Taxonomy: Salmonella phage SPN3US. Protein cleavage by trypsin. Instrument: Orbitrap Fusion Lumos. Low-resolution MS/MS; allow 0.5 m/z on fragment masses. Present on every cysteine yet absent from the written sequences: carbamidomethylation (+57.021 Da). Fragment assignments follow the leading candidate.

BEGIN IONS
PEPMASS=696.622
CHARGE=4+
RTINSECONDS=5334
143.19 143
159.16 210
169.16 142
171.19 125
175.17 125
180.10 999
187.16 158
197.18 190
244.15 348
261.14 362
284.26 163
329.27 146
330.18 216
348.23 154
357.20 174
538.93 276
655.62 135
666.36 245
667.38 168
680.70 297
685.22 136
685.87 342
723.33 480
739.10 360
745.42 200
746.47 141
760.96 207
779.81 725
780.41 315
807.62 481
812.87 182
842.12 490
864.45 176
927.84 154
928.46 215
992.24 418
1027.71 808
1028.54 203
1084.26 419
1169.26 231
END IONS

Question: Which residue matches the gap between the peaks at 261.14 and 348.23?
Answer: Gap 87.09: serine (S), residue mass 87.03.

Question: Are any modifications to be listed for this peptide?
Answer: Yep: oxidation on M2.

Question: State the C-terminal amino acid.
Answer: R = arginine.

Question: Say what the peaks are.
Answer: 159.16 -> imm(W), 175.17 -> y1, 261.14 -> b2, 330.18 -> b3-18, 348.23 -> b3, 538.93 -> y9(2+) or y13(3+), 723.33 -> y18(3+), 739.10 -> y12(2+), 760.96 -> y19(3+), 779.81 -> y20(3+), 780.41 -> b20(3+), 807.62 -> y13(2+), 812.87 -> y21(3+), 842.12 -> y22(3+), 928.46 -> y15(2+), 992.24 -> y16(2+), 1027.71 -> y17(2+), 1084.26 -> y18(2+), 1169.26 -> y20(2+)

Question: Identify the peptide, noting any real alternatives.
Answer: LM[Oxidation]SVGLIAQQLHWVDREPFTGTLR (0.99)

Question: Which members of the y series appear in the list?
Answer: y1, y12, y13, y15, y16, y17, y18, y19, y20, y21 and y22.

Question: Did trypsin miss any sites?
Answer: The count is 1, after R16.

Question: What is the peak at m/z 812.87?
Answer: That peak, m/z 812.87, is y21(3+): the last 21 residues (VGLIAQQLHWVDREPFTGTLR), charge 3+.